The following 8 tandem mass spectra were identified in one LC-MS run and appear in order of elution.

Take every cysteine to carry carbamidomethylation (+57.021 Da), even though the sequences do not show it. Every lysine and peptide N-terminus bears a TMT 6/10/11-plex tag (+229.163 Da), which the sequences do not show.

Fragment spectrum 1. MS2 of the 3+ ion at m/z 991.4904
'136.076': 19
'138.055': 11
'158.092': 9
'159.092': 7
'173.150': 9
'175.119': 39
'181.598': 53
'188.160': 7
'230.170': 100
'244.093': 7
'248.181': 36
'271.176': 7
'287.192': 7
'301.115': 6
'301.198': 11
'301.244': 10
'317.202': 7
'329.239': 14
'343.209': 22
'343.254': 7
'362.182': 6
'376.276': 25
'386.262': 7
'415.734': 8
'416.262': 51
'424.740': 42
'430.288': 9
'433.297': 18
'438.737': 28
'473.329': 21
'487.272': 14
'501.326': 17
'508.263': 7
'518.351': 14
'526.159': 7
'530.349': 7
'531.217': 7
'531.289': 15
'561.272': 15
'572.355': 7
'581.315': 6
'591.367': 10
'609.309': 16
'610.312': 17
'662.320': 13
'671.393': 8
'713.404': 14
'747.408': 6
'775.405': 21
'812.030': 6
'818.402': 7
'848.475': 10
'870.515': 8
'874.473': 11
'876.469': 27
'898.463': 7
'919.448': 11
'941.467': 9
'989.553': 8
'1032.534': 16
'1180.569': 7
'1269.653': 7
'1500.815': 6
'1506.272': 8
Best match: VTAM[Oxidation]EYLNGQDCSLLLTATDDGAIR [fairly high]
Matched intensity: 42%; Bond coverage: 9 of 24; Source protein: Regulatory associated protein of MTOR, complex 1 (Rptor, D3ZDU2); Precursor neutral mass: 2971.449 Da
Ions assigned: 136.08 [Imm-Y], 158.09 [y1-17], 175.12 [y1], 230.17 [tag ion], 244.09 [internal DGA], 271.18 [y2-17], 301.12 [internal GQD], 301.24 [a1], 329.24 [b1], 416.26 [y4], 430.29 [b2], 473.33 [a3], 501.33 [b3], 508.26 [y10-17^2], 531.29 [y5], 713.40 [b5-64], 818.40 [y8], 876.47 [b6-64], 919.45 [y9], 989.55 [b7-64], 1032.53 [y10]

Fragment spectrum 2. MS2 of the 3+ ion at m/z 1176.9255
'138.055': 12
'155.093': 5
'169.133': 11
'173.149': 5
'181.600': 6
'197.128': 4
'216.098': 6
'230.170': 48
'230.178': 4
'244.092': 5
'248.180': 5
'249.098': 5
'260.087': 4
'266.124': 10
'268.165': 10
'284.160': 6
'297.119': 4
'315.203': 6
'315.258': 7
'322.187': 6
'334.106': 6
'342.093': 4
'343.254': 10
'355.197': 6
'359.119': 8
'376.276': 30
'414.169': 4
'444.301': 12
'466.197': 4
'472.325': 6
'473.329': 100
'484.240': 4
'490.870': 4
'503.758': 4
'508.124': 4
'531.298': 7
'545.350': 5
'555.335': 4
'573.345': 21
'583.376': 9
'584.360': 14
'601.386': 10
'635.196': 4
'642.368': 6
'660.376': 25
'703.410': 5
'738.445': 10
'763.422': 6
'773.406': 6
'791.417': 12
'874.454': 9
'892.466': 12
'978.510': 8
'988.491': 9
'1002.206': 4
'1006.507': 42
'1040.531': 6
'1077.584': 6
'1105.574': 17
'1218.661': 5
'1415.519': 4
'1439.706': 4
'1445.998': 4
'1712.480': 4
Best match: LTESMTNVLEGDSMDQDVESPVAIHQPK [fairly high]
Matched intensity: 81%; Bond coverage: 13 of 27; Precursor neutral mass: 3527.755 Da
Ions assigned: 169.13 [internal PV-28], 197.13 [internal PV], 216.10 [internal TN], 230.17 [tag ion], 244.09 [internal DQ], 260.09 [internal GDS], 266.12 [internal HQ], 268.17 [internal PVA], 284.16 [internal SPV], 315.26 [a1], 322.19 [internal AIH], 334.11 [internal DSM], 343.25 [b1], 355.20 [internal SPVA], 359.12 [internal DQD], 376.28 [y1], 444.30 [b2], 473.33 [y2], 545.35 [a3], 555.34 [b3-18], 573.35 [b3], 583.38 [y3-18], 584.36 [y3-17], 601.39 [y3], 642.37 [b4-18], 660.38 [b4], 738.45 [y4], 763.42 [a5], 773.41 [b5-18], 791.42 [b5], 874.45 [b6-18], 892.47 [b6], 978.51 [a7], 988.49 [b7-18], 1006.51 [b7], 1077.58 [a8], 1105.57 [b8], 1218.66 [b9]

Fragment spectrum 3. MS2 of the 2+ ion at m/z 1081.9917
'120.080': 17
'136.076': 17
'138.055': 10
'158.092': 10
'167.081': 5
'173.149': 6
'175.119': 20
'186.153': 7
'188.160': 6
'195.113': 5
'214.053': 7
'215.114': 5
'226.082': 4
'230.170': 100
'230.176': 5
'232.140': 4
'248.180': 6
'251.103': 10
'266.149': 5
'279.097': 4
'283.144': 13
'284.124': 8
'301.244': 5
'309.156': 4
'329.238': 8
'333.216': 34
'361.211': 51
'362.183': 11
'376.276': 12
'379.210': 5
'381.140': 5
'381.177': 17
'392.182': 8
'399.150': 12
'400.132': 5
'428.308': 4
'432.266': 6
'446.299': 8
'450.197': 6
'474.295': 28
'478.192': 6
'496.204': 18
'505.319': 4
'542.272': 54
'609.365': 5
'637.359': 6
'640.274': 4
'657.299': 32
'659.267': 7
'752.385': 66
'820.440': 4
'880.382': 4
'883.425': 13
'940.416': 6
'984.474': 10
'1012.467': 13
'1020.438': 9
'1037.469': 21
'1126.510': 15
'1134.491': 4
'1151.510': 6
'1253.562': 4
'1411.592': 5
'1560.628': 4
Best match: MLYDMENPPADDYFGR [high]
Matched intensity: 82%; Bond coverage: 13 of 15; Source protein: Lipoma-preferred partner homolog (Lpp, Q5XI07); Precursor neutral mass: 2161.969 Da
Ions assigned: 120.08 [Imm-F], 136.08 [Imm-Y], 158.09 [y1-17], 175.12 [y1], 195.11 [internal PP], 215.11 [y2-17], 230.17 [tag ion], 232.14 [y2], 251.10 [internal YD-28], 266.15 [internal PPA], 279.10 [internal YD], 284.12 [internal PAD], 309.16 [internal NPP], 333.22 [a1], 361.21 [b1], 362.18 [y3-17], 379.21 [y3], 381.18 [internal PPAD], 392.18 [internal LYD], 399.15 [internal PADD], 446.30 [a2], 474.30 [b2], 496.20 [internal PPADD], 542.27 [y4], 609.37 [a3], 637.36 [b3], 640.27 [y5-17], 657.30 [y5], 659.27 [internal PPADDY], 752.39 [b4], 883.43 [b5], 940.42 [y8], 984.47 [a6], 1012.47 [b6], 1020.44 [y9-17], 1037.47 [y9], 1126.51 [b7], 1134.49 [y10-17], 1151.51 [y10], 1411.59 [y12]

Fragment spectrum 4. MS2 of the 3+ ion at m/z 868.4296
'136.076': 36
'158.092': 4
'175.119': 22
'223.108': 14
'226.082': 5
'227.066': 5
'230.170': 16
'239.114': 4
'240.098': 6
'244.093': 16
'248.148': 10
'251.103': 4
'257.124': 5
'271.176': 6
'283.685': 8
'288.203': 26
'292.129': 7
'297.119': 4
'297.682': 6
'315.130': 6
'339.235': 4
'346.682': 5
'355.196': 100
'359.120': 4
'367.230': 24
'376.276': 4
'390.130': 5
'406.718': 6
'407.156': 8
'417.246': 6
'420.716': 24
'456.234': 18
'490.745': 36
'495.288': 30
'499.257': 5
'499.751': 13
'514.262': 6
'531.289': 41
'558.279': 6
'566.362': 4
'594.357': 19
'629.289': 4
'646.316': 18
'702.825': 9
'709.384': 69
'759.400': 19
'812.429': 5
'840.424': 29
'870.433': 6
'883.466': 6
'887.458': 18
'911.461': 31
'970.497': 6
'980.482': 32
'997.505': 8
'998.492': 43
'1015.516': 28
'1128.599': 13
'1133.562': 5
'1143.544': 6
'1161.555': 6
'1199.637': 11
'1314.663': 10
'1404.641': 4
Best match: HQVDMASYQDAIQQLDNELR [high]
Matched intensity: 95%; Bond coverage: 19 of 19; Source protein: Neurofilament heavy polypeptide (Nefh, P16884); Precursor neutral mass: 2602.267 Da
Ions assigned: 136.08 [Imm-Y], 158.09 [y1-17], 175.12 [y1], 223.11 [internal SY-28], 230.17 [tag ion], 244.09 [internal QD], 248.15 [b2^2], 251.10 [internal SY], 257.12 [internal QQ], 271.18 [y2-17], 288.20 [y2], 292.13 [internal YQ], 297.68 [b3^2], 315.13 [internal QDA], 339.24 [a1], 346.68 [b4-17^2], 355.20 [b4^2], 359.12 [internal DNE], 367.23 [b1], 407.16 [internal YQD], 417.25 [y3], 420.72 [b5^2], 456.23 [b6^2], 490.75 [b7-18^2], 495.29 [b2], 499.26 [y8-18^2], 499.75 [b7^2], 514.26 [y4-17], 531.29 [y4], 566.36 [a3], 594.36 [b3], 629.29 [y5-17], 646.32 [y5], 702.83 [b10^2], 709.38 [b4], 759.40 [y6], 812.43 [a5], 840.42 [b5], 870.43 [y7-17], 883.47 [a6], 887.46 [y7], 911.46 [b6], 970.50 [a7], 980.48 [b7-18], 997.51 [y8-18], 998.49 [b7], 1015.52 [y8], 1128.60 [y9], 1133.56 [a8], 1143.54 [b8-18], 1161.56 [b8], 1199.64 [y10], 1314.66 [y11], 1404.64 [b10]

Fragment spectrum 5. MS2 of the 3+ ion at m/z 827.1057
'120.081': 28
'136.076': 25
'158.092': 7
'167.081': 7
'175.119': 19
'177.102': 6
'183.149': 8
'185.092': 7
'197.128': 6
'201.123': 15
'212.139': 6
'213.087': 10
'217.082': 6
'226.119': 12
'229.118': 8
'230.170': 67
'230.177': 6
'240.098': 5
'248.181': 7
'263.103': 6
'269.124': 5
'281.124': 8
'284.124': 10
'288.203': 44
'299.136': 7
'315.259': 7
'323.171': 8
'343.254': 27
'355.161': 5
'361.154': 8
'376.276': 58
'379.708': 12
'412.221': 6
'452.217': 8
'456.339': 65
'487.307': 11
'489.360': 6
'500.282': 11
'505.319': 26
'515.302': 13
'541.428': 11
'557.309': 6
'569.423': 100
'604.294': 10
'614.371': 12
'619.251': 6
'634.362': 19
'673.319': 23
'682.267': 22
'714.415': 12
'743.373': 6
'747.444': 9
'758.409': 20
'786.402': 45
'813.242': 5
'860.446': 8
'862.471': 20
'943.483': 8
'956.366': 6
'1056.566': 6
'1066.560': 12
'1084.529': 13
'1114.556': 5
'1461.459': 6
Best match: LLIPPQEDDYGFDLEEK [high]
Matched intensity: 57%; Bond coverage: 9 of 16; Precursor neutral mass: 2478.295 Da
Ions assigned: 120.08 [Imm-F], 136.08 [Imm-Y], 201.12 [internal DL-28], 226.12 [internal PQ], 229.12 [internal DL], 230.17 [tag ion], 263.10 [internal FD], 315.26 [a1], 323.17 [internal PPQ], 343.25 [b1], 355.16 [internal PQE], 376.28 [y1], 452.22 [internal PPQE], 456.34 [b2], 487.31 [y2-18], 505.32 [y2], 541.43 [a3], 569.42 [b3], 634.36 [y3], 682.27 [internal PPQEDD], 747.44 [y4], 862.47 [y5], 1066.56 [y7]

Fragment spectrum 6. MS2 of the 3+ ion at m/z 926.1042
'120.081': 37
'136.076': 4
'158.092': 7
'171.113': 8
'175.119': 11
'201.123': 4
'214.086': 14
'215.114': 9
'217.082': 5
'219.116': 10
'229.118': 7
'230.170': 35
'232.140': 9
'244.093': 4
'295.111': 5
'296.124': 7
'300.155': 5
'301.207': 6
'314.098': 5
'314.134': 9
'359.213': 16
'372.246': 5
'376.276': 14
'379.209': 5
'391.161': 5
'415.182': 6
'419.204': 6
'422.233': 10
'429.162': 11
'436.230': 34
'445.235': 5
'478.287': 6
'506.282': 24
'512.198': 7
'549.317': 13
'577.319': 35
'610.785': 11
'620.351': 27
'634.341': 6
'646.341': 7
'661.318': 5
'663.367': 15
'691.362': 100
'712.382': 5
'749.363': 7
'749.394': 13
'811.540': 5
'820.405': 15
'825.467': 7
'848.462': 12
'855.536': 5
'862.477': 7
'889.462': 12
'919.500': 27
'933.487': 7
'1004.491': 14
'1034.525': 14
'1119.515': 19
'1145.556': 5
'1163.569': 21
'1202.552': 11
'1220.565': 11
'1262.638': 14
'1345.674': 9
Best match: EFANPTDDTFM[Oxidation]VEDAVEAIGFGR [high]
Matched intensity: 78%; Bond coverage: 20 of 22; Source protein: Synaptic vesicle 2-related protein (Svop, Q9Z2I7); Precursor neutral mass: 2775.291 Da
Ions assigned: 120.08 [Imm-F], 158.09 [y1-17], 171.11 [internal AV], 175.12 [y1], 201.12 [internal VE-28], 215.11 [y2-17], 217.08 [internal TD], 229.12 [internal VE], 230.17 [tag ion], 232.14 [y2], 295.11 [internal FM[Oxidation]], 296.12 [internal PTD-18], 300.16 [internal AVE], 314.13 [internal PTD], 359.21 [b1], 379.21 [y3], 415.18 [internal VEDA], 419.20 [y4-17], 429.16 [internal PTDD], 436.23 [y4], 478.29 [a2], 506.28 [b2], 549.32 [y5], 577.32 [b3], 620.35 [y6], 663.37 [a4], 691.36 [b4], 749.39 [y7], 848.46 [y8], 889.46 [b6], 919.50 [y9], 1004.49 [b7], 1034.53 [y10], 1119.52 [b8], 1145.56 [y11-18], 1163.57 [y11], 1202.55 [b9-18], 1220.57 [b9], 1262.64 [y12], 1345.67 [y13-64]

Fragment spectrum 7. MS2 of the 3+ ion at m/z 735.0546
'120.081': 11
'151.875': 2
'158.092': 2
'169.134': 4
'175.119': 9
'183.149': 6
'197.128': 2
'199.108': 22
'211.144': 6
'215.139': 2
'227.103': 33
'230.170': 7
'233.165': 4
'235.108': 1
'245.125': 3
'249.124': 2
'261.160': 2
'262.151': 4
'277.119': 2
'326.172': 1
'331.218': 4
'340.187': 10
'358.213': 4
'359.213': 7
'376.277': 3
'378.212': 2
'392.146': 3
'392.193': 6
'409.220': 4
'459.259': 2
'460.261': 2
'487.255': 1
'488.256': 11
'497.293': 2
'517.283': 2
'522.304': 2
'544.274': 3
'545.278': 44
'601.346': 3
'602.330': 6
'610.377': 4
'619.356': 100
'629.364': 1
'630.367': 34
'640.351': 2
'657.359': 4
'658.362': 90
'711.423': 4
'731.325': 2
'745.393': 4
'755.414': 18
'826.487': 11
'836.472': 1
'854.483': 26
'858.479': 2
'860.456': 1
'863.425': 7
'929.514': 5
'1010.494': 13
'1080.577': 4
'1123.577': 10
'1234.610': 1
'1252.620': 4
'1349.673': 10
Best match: EEGLPVPELFEDPLFSR [high]
Matched intensity: 93%; Bond coverage: 15 of 16; Source protein: Peroxisomal carnitine O-octanoyltransferase (Crot, P11466); Precursor neutral mass: 2202.142 Da
Ions assigned: 120.08 [Imm-F], 158.09 [y1-17], 169.13 [internal PV-28], 175.12 [y1], 183.15 [internal LP-28], 197.13 [internal PV], 199.11 [internal PE-28], 211.14 [internal LP], 227.10 [internal PE], 230.17 [tag ion], 233.17 [internal LF-28], 235.11 [internal FS], 245.13 [y2-17], 249.12 [internal FE-28], 261.16 [internal LF], 262.15 [y2], 277.12 [internal FE], 326.17 [internal VPE], 331.22 [a1], 340.19 [internal PEL], 358.21 [internal PLF], 359.21 [b1], 392.15 [internal FED], 392.19 [y3-17], 409.22 [y3], 460.26 [a2], 487.26 [internal PELF], 488.26 [b2], 517.28 [a3], 522.30 [y4], 545.28 [b3], 601.35 [y5-18], 602.33 [y5-17], 619.36 [y5], 630.37 [a4], 640.35 [b4-18], 658.36 [b4], 731.33 [internal PELFED], 755.41 [b5], 826.49 [a6], 836.47 [b6-18], 854.48 [b6], 863.43 [y7], 1010.49 [y8], 1080.58 [b8], 1123.58 [y9], 1234.61 [y10-18], 1252.62 [y10], 1349.67 [y11]

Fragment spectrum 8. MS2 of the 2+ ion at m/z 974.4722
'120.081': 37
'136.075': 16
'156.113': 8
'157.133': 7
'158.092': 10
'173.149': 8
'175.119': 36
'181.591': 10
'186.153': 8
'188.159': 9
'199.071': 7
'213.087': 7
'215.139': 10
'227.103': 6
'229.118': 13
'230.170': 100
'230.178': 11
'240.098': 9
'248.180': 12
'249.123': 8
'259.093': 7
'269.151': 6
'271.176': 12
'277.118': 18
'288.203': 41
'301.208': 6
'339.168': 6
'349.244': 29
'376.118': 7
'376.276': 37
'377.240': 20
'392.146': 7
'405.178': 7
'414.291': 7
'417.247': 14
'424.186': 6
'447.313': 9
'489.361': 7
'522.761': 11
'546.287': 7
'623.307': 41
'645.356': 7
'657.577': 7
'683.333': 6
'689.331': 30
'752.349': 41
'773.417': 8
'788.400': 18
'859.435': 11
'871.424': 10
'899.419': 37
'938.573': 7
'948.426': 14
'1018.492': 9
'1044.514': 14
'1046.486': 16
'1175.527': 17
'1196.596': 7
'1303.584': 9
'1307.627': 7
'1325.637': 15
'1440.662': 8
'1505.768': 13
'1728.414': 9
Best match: FMDEFFEQVEEIR [high]
Matched intensity: 64%; Bond coverage: 12 of 12; Precursor neutral mass: 1946.930 Da
Ions assigned: 120.08 [Imm-F], 158.09 [y1-17], 175.12 [y1], 229.12 [internal VE], 230.17 [tag ion], 249.12 [internal EF-28], 259.09 [internal EE], 271.18 [y2-17], 277.12 [internal EF], 288.20 [y2], 349.24 [a1], 376.12 [internal MDE], 377.24 [b1], 392.15 [internal DEF], 405.18 [internal FEQ], 417.25 [y3], 424.19 [internal EFF], 546.29 [y4], 623.31 [b3], 645.36 [y5], 752.35 [b4], 773.42 [y6], 871.42 [a5], 899.42 [b5], 1018.49 [a6], 1046.49 [b6], 1175.53 [b7], 1196.60 [y9], 1303.58 [b8], 1307.63 [y10-18], 1325.64 [y10], 1440.66 [y11]

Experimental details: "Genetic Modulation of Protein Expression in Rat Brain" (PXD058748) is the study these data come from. Organism: Rattus norvegicus. The digesting enzyme was trypsin. Fragment spectra were generated by HCD and measured on Orbitrap Fusion.